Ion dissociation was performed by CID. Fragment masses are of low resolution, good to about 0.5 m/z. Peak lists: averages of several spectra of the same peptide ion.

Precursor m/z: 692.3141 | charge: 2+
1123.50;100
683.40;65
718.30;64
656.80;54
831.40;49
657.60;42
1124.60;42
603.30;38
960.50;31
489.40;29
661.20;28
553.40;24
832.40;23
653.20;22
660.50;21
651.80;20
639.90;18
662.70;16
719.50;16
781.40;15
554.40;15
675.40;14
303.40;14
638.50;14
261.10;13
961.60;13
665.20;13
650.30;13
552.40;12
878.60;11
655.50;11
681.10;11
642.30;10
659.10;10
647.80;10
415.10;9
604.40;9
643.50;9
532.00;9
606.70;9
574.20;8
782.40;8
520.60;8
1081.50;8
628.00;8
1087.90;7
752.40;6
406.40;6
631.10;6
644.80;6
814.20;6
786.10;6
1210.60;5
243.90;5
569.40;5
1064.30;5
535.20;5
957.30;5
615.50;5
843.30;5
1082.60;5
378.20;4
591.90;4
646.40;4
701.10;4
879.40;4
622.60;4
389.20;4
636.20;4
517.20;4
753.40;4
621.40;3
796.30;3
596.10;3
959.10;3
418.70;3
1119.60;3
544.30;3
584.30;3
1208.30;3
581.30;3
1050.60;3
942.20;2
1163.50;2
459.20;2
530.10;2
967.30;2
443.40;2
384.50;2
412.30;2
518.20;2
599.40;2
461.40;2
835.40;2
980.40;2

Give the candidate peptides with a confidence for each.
{"LM[+15.9949]YELDNGEQR": "very strong, 99%"}

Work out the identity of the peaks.
y9 (1123.50); parent-H2O^2 (683.40); y6 (718.30); y7 (831.40); y9 isotope (1124.60); y5 (603.30); y8 (960.50); y4 (489.40); b4 or y9-H2O^2 (553.40); y7 isotope (832.40); b6 (781.40); b2 (261.10); y8 isotope (961.60); y5 isotope (604.40); b6 isotope (782.40); b9 (1081.50); b4-H2O (535.20); b9 isotope (1082.60)

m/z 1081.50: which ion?
m/z 1081.50: b9, the first 9 residues (LMYELDNGE), charge 1+.